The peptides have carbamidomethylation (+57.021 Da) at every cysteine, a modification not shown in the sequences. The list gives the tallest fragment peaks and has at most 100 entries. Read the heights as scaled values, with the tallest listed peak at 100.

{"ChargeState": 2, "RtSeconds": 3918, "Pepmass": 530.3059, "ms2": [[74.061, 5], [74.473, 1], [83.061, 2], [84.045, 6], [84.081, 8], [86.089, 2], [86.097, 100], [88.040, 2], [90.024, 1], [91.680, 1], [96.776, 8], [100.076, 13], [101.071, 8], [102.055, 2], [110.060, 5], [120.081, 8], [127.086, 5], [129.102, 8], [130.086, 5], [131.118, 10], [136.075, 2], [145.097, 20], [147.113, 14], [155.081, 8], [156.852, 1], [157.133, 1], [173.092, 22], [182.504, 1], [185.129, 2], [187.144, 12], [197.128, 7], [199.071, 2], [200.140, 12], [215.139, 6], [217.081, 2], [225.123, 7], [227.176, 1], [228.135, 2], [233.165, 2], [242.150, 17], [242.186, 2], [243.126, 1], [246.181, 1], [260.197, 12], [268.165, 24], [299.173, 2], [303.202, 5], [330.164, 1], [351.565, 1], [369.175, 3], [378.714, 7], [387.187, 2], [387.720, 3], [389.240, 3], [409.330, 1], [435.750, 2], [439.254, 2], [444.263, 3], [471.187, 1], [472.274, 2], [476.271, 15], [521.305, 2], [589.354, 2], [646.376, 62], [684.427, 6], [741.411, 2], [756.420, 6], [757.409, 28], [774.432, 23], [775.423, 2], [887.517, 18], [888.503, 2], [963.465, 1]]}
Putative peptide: ATLQGLSELK (99%)
Calculated monoisotopic mass: 1058.5972 Da
Explained intensity: 80%
Bond coverage: 8 of 9
Observed mass: 1058.597 Da
Order not fixed by the main ion series: A1-T2
Annotated peaks:
147.113  y1
260.197  y2
389.240  y3
476.271  y4
589.354  y5
646.376  y6
774.432  y7
387.720  y7^2+
887.517  y8
444.263  y8^2+
173.092  b2
129.102  y1-H2O
130.086  y1-NH3
242.186  y2-H2O
756.420  y7-H2O
757.409  y7-NH3
378.714  y7-H2O^2+
435.750  y8-NH3^2+
155.081  b2-H2O
268.165  b3-H2O
145.097  a2
521.305  precursor-H2O^2+
187.144  internal TL-CO
197.128  internal TL-H2O
199.071  internal SE-H2O
215.139  internal TL
217.081  internal SE
242.150  internal LQ
299.173  internal LQG
330.164  internal LSE
387.187  internal GLSE
74.061  imm(T)
84.045  imm(E-H2O)
84.081  imm(K-NH3)
86.097  imm(L/I)
101.071  imm(Q)
102.055  imm(E)

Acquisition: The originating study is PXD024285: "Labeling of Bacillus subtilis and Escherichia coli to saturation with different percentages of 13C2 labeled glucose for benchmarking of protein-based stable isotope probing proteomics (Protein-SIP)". The study's record names Escherichia coli and Bacillus subtilis subsp. subtilis 6051-HGW. Peptides were produced with trypsin as the protease. Instrument: Q Exactive Plus, HCD.